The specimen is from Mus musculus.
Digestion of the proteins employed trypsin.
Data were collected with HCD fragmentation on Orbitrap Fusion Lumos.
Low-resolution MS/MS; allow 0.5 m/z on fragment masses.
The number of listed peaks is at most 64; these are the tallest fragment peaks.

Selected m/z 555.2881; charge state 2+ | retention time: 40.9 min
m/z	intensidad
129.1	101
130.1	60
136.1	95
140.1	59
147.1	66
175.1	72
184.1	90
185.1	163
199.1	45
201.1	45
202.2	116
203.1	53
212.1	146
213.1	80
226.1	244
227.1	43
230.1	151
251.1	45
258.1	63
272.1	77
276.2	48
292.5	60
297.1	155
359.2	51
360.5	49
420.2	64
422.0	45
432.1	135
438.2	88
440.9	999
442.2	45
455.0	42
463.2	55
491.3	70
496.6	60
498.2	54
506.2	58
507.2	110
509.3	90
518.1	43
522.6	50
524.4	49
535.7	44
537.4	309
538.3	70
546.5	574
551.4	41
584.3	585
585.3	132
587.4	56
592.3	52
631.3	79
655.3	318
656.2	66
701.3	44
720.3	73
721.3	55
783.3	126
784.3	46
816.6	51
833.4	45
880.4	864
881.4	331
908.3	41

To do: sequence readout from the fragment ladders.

Precursor neutral mass is 1108.562 Da (m/z 555.2881, charge state 2+).

The y ions, taken from the C-terminus, build up from water plus a proton (19.018):
y1 175.1: +156.1 = R
y2 272.1: +97.0 = P
y3 359.2: +87.1 = S
y5 584.3: +225.1 = a gap (could be K/Q + P, in either order)
y6 655.3: +71.0 = A
y7 783.3: +128.0 = K/Q
y8 880.4: +97.1 = P
Last y ion to MH+: 229.2 = a gap (could be D + N, or K/Q + T, in either order)

That gives [gap 229.2]P(K/Q)A[gap 225.1]SPR; these steps do not settle the rest.

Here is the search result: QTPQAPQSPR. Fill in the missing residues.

Gap 229.2 -> QT (229.106)
Gap 225.1 -> PQ (225.111)
Its calculated mass is 1108.563 Da, and the precursor gives 1108.562.

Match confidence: secure, 99%
Ions assigned: 175.1 is y1, 202.2 is a2, 212.1 is b2-H2O, 230.1 is b2, 272.1 is y2, 359.2 is y3, 438.2 is b4-NH3, 440.9 is y8^2, 491.3 is y9^2, 498.2 is a5, 546.5 is prec-H2O^2, 584.3 is y5, 585.3 is y5 13C, 655.3 is y6, 656.2 is y6 13C, 783.3 is y7, 784.3 is y7 13C, 880.4 is y8, 881.4 is y8 13C